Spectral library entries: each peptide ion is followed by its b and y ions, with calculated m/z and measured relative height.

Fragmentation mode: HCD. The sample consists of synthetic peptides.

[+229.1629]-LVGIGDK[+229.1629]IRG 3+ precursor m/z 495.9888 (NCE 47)
232.14=14 "y2"
343.25=99 "b1"
345.22=11 "y3"
351.74=38 "y4 2+"
442.32=41 "b2"
494.31=5 "y7 2+"
499.34=100 "b3"
522.82=10 "y8 2+"
571.37=15 "b7 2+"
572.36=16 "y9 2+"
612.43=11 "b4"
669.45=8 "b5"
702.48=10 "y4"
784.48=28 "b6"
817.51=3 "y5"
874.53=11 "y6"
987.61=9 "y7"
1044.64=15 "y8"
1143.70=9 "y9"

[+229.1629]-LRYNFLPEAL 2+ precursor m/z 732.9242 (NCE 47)
132.10=100 "y1"
203.14=35 "y2"
332.18=3 "y3"
343.25=73 "b1"
429.23=15 "y4"
462.27=77 "b5 2+"
499.36=39 "b2"
518.81=24 "b6 2+"
567.34=9 "b7 2+"
631.86=5 "b8 2+"
662.42=14 "b3"
667.38=2 "b9 2+"
776.46=70 "b4"
923.53=42 "b5"
1036.61=9 "b6"
1262.71=3 "b8"

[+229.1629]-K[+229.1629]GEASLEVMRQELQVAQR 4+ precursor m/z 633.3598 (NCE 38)
175.12=100 "y1"
294.22=12 "b1 2+"
303.18=8 "y2"
322.73=5 "b2 2+"
374.21=15 "y3"
387.25=22 "b3 2+"
422.77=14 "b4 2+"
466.28=29 "b5 2+"
473.28=12 "y4"
520.64=4 "b10 3+"
522.83=22 "b6 2+"
563.32=4 "b11 3+"
587.35=76 "b7 2+"
601.34=19 "y5"
606.34=31 "b12 3+"
629.84=4 "y10 2+"
636.88=29 "b8 2+"
644.03=10 "b13 3+"
679.37=16 "y11 2+"
686.72=24 "b14 3+"
702.40=6 "b9 2+"
714.43=20 "y6"
743.42=6 "b16 3+"
743.89=4 "y12 2+"
786.11=5 "b17 3+"
800.44=4 "y13 2+"
843.47=11 "y7"
843.95=4 "y14 2+"
879.47=9 "y15 2+"
909.00=4 "b12 2+"
965.55=4 "b13 2+"
971.53=12 "y8"
972.50=13 "y17 2+"
1029.57=8 "b14 2+"
1173.69=4 "b7"

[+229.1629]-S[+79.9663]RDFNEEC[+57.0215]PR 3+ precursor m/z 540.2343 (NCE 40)
175.12=100 "y1"
272.17=87 "y2"
397.17=6 "b1"
432.20=95 "y3"
529.73=9 "b6 2+"
561.24=87 "y4"
668.30=12 "b3"
690.29=45 "y5"
804.33=31 "y6"
951.40=34 "y7"
1066.43=17 "y8"